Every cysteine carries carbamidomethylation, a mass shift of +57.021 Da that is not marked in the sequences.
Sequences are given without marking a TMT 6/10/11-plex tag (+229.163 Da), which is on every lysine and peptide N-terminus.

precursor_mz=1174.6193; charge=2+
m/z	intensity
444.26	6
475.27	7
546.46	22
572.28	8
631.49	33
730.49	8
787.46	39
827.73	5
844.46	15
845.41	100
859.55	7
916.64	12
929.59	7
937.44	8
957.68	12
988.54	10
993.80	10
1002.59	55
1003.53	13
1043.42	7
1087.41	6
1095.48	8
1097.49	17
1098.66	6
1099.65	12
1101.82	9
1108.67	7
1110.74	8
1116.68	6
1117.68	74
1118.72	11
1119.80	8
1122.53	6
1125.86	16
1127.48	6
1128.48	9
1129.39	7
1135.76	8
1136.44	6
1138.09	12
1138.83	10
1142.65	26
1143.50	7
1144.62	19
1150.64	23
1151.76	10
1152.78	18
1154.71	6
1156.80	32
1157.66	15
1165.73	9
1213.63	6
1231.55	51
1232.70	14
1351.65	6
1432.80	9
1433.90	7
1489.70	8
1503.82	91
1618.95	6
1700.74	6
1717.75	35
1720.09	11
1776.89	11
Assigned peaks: 475.27 y2+ +VK, 631.49 y3+ +R, 859.55 y5+ +LD, 988.54 y6+ +E, 1117.68 y7+ +E, 1232.70 y8+ +D, 1432.80 y10+ +SL, 1503.82 y11+ +A, 1618.95 y12+ +D, 1720.09 y13+ +T, 1776.89 y14+ +G, 1002.59 y16++ +VQ, 444.26 b2+ +DV, 572.28 b3+ +Q, 730.49 b5+ +GT, 845.41 b6+ +D, 916.64 b7+ +A, 1003.53 b8+ +S, 1116.68 b9+ +L, 1231.55 b10+ +D, 1489.70 b12+ +EE, 1717.75 b14+ +LD, 937.44 b15++ +R, 993.80 y16-H2O++, 1213.63 b10-H2O+, 1700.74 b14-NH3+, 1099.65 y7-H2O+ or b9-NH3+, 1165.73 precursor-H2O++, 1118.72 y7+ isotope, 1433.90 y10+ isotope
Candidate: DVQGTDASLDEELDRVK (99%)
Molecular formula: C93[13C]8H168N24[15N]2O37; Precursor mass error: -1.4 ppm; Explained intensity: 61%; Bonds covered: 14 of 16; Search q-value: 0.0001; Protein match: Stomatin-like protein 2, mitochondrial (STOML2, Q9UJZ1); Position in protein: 338-354; Taxon: Homo sapiens; Precursor neutral mass: 2347.224 Da; Order not shown by the fragments: L13-D14, V16-K17

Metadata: The biological source of the sample is Homo sapiens. Sample conditions: fraction: 5. Peptides were generated by digestion with trypsin. Mass spectrometer: Orbitrap Fusion Lumos. Fragmentation method: CID. Fragment m/z values are accurate only to about 0.5.